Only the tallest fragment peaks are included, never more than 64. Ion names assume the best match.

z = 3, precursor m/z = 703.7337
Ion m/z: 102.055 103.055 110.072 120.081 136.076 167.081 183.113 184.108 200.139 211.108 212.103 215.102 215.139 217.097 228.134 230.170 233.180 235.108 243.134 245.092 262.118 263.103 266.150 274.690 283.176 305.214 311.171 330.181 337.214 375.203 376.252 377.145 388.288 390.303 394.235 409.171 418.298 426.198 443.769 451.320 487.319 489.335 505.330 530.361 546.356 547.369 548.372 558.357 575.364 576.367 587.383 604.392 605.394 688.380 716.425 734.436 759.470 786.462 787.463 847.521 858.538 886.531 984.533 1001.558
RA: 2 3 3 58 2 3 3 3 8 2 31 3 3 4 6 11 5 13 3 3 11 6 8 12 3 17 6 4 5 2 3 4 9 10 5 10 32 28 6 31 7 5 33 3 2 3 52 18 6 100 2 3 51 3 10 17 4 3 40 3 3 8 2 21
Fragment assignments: 451.320 -> y1, 548.372 -> y2, 274.690 -> y2++, 605.394 -> y3, 734.436 -> y4, 847.521 -> y5, 418.298 -> b1, 505.330 -> b2, 576.367 -> b3, 787.463 -> b5, 886.531 -> b6, 1001.558 -> b7, 530.361 -> y2-H2O, 587.383 -> y3-H2O, 716.425 -> y4-H2O, 487.319 -> b2-H2O, 558.357 -> b3-H2O, 984.533 -> b7-NH3, 390.303 -> a1, 759.470 -> a5, 858.538 -> a6, 184.108 -> internal PN-CO, 200.139 -> internal NL-CO, 212.103 -> internal PN, 215.102 -> internal VD, 215.139 -> internal LE-CO, 228.134 -> internal NL, 235.108 -> internal DF-CO, 243.134 -> internal LE, 262.118 -> internal FN, 263.103 -> internal DF, 311.171 -> internal PNV, 375.203 -> internal FNL, 377.145 -> internal DFN, 426.198 -> internal PNVD, 102.055 -> imm. E, 120.081 -> imm. F, 305.214 -> cleaved tag
Likeliest peptide: (tmtpro)-ISAPNVDFNLEGPK(tmtpro)
Confidence: 0.99
PTMs: a TMTpro tag on the N-terminus and a TMTpro tag on K14
Elemental formula: C83[13C]14H155N19[15N]4O28
Calculated monoisotopic mass: 2108.1763 Da
Precursor mass error: +1.4 ppm
Cleavages seen: 11 of 13
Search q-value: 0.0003
From protein: Neuroblast differentiation-associated protein AHNAK (AHNAK, Q09666)
Organism: Homo sapiens
Stretches of unproven order: P4-N5, F8-N9

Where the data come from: Sample origin: Homo sapiens. Recorded for this sample: strain: PC3; fraction: 12. The proteins underwent trypsin digestion. MS instrument: Q Exactive | fragmentation: HCD.